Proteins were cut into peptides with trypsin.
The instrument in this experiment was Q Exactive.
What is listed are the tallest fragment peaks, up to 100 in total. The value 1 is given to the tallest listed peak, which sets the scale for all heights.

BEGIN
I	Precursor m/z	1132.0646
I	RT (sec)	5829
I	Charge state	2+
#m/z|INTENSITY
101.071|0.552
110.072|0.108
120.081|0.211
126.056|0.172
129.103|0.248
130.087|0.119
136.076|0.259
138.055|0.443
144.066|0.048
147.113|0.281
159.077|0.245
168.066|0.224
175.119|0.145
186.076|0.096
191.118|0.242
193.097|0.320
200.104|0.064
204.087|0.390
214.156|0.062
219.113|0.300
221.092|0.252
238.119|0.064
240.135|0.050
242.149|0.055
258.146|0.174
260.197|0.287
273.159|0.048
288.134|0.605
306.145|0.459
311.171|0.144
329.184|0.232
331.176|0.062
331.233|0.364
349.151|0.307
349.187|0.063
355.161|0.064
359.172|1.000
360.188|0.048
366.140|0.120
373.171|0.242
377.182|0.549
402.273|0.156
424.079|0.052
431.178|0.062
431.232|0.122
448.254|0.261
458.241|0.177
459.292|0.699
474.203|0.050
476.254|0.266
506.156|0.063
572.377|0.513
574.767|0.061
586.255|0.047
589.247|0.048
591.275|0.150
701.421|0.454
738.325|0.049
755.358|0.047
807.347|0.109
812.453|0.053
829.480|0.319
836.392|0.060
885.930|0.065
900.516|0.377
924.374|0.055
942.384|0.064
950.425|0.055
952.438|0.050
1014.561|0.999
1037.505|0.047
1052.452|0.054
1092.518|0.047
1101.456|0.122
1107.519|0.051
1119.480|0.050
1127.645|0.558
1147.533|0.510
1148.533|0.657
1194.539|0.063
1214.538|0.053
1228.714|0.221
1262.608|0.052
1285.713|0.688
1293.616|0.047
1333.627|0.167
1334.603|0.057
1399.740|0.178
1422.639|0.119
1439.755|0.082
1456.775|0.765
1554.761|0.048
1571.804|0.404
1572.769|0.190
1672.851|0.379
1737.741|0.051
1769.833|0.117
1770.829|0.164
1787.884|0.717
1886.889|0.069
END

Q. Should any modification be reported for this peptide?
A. Negative.

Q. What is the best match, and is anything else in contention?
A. AFSAVDTDGNGTINAQELGAALK (99%)

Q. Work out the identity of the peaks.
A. b4-H2O = 359.172, y10 = 1014.561, y15 = 1456.775, y18 = 1787.884, y5 = 459.292, y13 = 1285.713, b3-H2O = 288.134, y11 = 1127.645, immonium Q = 101.071, b4 = 377.182, y6 = 572.377, b3 = 306.145, y7 = 701.421, y16 = 1571.804, y17 = 1672.851, y9 = 900.516, y3 = 331.233, y8 = 829.480, b2 = 219.113, y2 = 260.197, y1 = 147.113, b5 = 476.254, a5 = 448.254, y1-H2O = 129.103, int. SA = 159.077, a2 = 191.118, int. SAVD = 373.171, int. TIN = 329.184, immonium F = 120.081, y14 = 1399.740, b5-H2O = 458.241, int. SAV = 258.146, y4 = 402.273, b6 = 591.275, int. TIN-H2O = 311.171, y1-NH3 = 130.087, b8 = 807.347, y15-NH3 = 1439.755, y18-NH3^2 = 885.930, int. AQ = 200.104, a4 = 349.187, int. VDTD = 431.178, int. LGA = 242.149, y8-NH3 = 812.453, int. SAV-H2O = 240.135, y16-NH3 = 1554.761

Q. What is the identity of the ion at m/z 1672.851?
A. The ion y17 accounts for m/z 1672.851: the last 17 residues (TDGNGTINAQELGAALK), charge 1+.